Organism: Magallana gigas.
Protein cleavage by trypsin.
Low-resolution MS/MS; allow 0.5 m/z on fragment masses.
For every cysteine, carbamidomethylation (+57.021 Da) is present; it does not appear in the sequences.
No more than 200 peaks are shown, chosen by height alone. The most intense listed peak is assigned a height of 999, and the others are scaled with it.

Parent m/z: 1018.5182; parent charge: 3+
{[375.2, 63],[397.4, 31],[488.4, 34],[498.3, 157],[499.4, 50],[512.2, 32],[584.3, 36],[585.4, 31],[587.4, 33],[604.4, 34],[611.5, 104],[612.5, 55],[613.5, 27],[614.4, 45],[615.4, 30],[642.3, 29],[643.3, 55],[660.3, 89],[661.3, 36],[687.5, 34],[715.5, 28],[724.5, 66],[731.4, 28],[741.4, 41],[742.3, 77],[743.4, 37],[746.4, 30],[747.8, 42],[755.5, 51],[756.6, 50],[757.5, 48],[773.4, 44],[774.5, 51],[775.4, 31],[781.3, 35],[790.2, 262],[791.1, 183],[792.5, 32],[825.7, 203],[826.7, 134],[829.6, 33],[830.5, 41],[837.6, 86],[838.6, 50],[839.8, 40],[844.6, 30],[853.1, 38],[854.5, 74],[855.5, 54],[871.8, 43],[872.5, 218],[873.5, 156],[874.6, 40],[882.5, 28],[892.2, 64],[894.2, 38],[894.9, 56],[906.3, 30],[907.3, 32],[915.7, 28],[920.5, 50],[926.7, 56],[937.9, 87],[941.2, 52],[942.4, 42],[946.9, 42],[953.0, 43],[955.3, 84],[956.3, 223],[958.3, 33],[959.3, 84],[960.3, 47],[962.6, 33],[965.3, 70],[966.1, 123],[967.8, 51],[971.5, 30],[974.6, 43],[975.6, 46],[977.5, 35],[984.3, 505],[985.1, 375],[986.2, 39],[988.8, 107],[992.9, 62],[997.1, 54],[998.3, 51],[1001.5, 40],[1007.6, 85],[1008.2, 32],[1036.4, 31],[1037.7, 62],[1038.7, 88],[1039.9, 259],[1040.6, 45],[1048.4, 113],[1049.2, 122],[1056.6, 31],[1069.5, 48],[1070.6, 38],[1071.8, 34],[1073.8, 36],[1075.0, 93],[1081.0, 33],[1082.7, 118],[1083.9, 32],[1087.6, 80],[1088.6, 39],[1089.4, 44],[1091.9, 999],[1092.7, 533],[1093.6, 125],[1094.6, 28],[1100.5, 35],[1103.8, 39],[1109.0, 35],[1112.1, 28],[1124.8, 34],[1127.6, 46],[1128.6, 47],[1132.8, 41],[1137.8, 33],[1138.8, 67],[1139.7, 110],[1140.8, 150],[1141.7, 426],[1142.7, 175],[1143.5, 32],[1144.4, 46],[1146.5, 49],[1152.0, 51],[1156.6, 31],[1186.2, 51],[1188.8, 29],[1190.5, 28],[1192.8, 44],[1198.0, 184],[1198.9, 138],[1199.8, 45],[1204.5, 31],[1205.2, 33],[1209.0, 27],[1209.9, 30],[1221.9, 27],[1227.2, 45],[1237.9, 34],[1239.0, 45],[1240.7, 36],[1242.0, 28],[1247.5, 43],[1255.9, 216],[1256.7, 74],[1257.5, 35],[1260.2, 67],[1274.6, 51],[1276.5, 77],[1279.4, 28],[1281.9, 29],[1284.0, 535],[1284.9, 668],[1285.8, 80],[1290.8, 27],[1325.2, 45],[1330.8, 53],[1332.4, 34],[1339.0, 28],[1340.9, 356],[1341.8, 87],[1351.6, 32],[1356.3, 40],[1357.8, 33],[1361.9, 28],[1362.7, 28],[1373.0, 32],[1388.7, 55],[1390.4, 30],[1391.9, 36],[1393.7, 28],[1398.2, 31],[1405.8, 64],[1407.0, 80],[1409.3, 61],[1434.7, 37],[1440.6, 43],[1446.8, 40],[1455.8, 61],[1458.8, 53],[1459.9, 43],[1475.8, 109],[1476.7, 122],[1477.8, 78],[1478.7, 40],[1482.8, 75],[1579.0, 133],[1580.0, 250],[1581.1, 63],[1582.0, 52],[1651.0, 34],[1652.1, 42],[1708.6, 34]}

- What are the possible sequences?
  WGMIGDLVSQGEMAPEDVTAELLLTHIK
Probability: 0.99

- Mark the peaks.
  397.4,y3
498.3,y4
611.5,y5
724.5,y6
837.6,y7
1037.7,y9
1138.8,y10
1579.0,y14
790.2,y14++
825.7,y15++
984.3,y18++
1048.4,y19++
1091.9,y20++
1198.0,y22++
1284.0,y24++
937.9,y26+++
375.2,b3
660.3,b6
773.4,b7
872.5,b8
959.3,b9
1087.6,b10
1475.8,b14
1082.7,y20-H2O++
499.4,y4 iso1
612.5,y5 iso1
661.3,b6 iso1
838.6,y7 iso1
873.5,b8 iso1
960.3,b9 iso1
1088.6,b10 iso1
1476.7,b14 iso1

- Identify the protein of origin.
  adenylate kinase (A0A8W8KNB0), residues 178 to 205; it is shared, with other genes numbering 2.